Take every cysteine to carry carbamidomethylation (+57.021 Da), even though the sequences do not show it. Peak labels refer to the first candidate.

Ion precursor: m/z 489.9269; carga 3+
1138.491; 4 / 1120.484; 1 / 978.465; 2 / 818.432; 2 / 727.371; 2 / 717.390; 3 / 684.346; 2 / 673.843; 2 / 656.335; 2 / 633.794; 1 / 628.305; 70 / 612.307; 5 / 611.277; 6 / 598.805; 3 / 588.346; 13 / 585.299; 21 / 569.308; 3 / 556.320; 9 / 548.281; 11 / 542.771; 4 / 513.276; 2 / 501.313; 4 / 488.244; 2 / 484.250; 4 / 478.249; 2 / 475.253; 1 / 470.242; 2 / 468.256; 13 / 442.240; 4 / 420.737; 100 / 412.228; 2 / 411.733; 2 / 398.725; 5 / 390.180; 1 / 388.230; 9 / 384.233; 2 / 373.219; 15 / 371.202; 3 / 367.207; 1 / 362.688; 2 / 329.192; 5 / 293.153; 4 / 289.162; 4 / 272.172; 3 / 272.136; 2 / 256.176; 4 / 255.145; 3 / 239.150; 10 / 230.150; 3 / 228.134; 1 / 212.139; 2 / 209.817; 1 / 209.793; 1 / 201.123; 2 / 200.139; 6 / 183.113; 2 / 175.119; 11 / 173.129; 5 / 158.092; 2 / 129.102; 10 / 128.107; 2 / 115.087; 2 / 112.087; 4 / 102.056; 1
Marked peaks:
175.119  y1 +R
272.172  y2 +P
373.219  y3 +T
488.244  y4 +D
585.299  y5 +P
293.153  y5^2
371.202  y6^2 +R
420.737  y7^2 +V
478.249  y8^2 +D
542.771  y9^2 +E
228.134  b2 +NL
384.233  b3 +R
513.276  b4 +E
628.305  b5 +D
727.371  b6 +V
442.240  b7^2 +R
548.281  b9^2 +PD
598.805  b10^2 +T
158.092  y1-NH3
255.145  y2-NH3
362.688  y6-NH3^2
411.733  y7-H2O^2
412.228  y7-NH3^2
612.307  y10-NH3^2
367.207  b3-NH3
611.277  b5-NH3
200.139  a2
484.250  parent-NH3^3
256.176  internal-VR
468.256  internal-DVRP
102.056  Imm-E
112.087  Imm-R-NH3
Candidate: NLREDVRPDTPR
Confidence in the match: 0.99
Molecular formula: C60H102N22O21
Calculated monoisotopic mass: 1466.7590 Da

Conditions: Organism: Ursus arctos arctos. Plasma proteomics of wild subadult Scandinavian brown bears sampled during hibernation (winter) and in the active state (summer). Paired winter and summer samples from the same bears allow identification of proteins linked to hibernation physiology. Sample conditions: material: blood plasma (EDTA); extract: 50K MWCO filter permeate. Digestion was done with trypsin. Spectra from Q Exactive HF, fragmentation method HCD.